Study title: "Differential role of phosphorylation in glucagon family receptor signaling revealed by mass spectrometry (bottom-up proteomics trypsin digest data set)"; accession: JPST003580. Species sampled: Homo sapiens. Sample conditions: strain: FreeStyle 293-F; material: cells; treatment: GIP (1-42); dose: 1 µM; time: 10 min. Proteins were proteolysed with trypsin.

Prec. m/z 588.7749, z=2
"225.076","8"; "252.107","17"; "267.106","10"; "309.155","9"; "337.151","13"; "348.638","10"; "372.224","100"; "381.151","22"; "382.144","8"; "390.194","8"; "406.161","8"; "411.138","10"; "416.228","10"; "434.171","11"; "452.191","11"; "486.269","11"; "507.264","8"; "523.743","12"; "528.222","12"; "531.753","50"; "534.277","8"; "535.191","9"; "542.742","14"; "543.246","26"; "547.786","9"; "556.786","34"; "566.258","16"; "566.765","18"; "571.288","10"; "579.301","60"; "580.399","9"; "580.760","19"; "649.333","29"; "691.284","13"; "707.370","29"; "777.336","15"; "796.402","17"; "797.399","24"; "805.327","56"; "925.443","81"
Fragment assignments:
* 372.224 = y3
* 925.443 = y7
* 805.327 = b6
* 531.753 = y8++
* 649.333 = y5
* 381.151 = b3
* 252.107 = b2
* 796.402 = y6
* 777.336 = a6
* 691.284 = b5
* 528.222 = b4
* 486.269 = y4
* 390.194 = y6-NH3++
Possible peptides:
- [Carbamidomethyl]-GHEFYNPQK (80%)
Measured neutral mass: 1175.535 Da